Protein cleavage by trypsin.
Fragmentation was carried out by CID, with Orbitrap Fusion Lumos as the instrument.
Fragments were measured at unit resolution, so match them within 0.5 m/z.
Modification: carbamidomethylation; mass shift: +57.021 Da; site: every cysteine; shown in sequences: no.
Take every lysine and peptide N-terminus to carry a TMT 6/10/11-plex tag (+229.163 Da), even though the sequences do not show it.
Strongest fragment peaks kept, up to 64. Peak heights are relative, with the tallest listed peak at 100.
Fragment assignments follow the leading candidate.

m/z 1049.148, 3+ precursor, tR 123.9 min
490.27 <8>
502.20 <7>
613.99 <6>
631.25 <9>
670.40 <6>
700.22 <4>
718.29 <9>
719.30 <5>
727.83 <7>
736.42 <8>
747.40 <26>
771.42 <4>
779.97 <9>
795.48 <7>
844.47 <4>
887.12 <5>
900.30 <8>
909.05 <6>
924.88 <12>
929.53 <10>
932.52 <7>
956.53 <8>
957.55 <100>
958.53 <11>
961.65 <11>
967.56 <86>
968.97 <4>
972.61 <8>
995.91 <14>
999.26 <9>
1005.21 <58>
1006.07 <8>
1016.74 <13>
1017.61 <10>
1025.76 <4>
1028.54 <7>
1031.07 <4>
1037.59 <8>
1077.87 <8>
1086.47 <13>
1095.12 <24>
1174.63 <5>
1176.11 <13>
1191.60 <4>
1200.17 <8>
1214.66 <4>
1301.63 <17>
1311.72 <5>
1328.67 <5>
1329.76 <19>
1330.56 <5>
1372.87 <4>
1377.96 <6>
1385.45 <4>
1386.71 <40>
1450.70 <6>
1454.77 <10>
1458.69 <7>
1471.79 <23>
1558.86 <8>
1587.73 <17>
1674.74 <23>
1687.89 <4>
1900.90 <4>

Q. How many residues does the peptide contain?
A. Residue count: 25.

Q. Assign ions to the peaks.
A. y7 (795.48) | y8 +H (932.52) | y10 +EL (1174.63) | y13 +PEA (1471.79) | y13 2+ (736.42) | y14 +S (1558.86) | y14 2+ (779.97) | y15 +E (1687.89) | y16 2+ +E (909.05) | y19 2+ +PCD (1095.12) | y21 2+ +PL (1200.17) | y23 2+ +PC (1328.67) | b2 +EM (490.27) | b4 +PC (747.40) | b6 +PL (957.55) | b8 +PC (1214.66) | b9 +D (1329.76) | b10 +E (1458.69) | b11 +E (1587.73) | b12 +S (1674.74) | b14 +PE (1900.90) | b18 2+ (1176.11) | b22 2+ (1386.71) | b22 3+ (924.88) | b23 2+ +Q (1450.70) | b23 3+ (967.56) | b24 3+ +I (1005.21) | y9-NH3 (1028.54) | y13-NH3 (1454.77) | b9-H2O (1311.72) | a6 (929.53) | b20 2+ or a9 (1301.63) | b6 13C (958.53) | b9 13C (1330.56)

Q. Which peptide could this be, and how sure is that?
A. EMPCPLPCDEESPEAELHNHGIQIN
Chance of being right: 0.99

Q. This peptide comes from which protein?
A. Nuclear autoantigen Sp-100 (SP100, P23497), residues 263 to 287.

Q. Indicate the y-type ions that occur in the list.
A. y7, y8, y10, y13, y14, y15, y16, y19, y21 and y23.

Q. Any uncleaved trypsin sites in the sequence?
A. None.